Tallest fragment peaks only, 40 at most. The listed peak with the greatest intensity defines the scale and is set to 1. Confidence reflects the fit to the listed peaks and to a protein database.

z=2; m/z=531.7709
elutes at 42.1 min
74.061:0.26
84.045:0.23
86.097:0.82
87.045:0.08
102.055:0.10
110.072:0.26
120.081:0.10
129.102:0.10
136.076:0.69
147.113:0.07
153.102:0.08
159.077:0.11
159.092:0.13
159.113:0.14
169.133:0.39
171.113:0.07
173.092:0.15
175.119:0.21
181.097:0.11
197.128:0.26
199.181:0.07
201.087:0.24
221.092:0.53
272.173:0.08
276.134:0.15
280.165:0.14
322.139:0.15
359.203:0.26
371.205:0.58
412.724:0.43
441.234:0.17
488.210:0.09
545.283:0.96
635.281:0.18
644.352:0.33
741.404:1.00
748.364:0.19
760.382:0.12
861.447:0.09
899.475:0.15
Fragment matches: 74.061 imm. T; 136.076 imm. Y; 159.077 int(GT); 159.092 imm. W; 169.133 int(PV-CO); 175.119 y1; 197.128 int(PV); 221.092 b2; 272.173 y2; 322.139 b3; 359.203 y3; 371.205 y6^2; 412.724 y7-H2O^2; 441.234 y8-H2O^2; 545.283 y4; 644.352 y5; 741.404 y6; 899.475 y8
Leading candidate: YGTPVWSPR
Confidence: almost certain, 99%
Theoretical neutral mass: 1061.5294 Da
Precursor error: -2.1 ppm
Matched intensity: 65%
Protein: Tol-Pal system protein TolB (tolB, A1AZV4)
Species: Paracoccus denitrificans

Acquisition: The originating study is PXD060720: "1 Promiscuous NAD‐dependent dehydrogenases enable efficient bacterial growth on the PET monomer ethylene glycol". Taxonomy: Paracoccus denitrificans SD1. Digest: trypsin. The measurements used Orbitrap Exploris 480 as the mass spectrometer and HCD for fragmentation.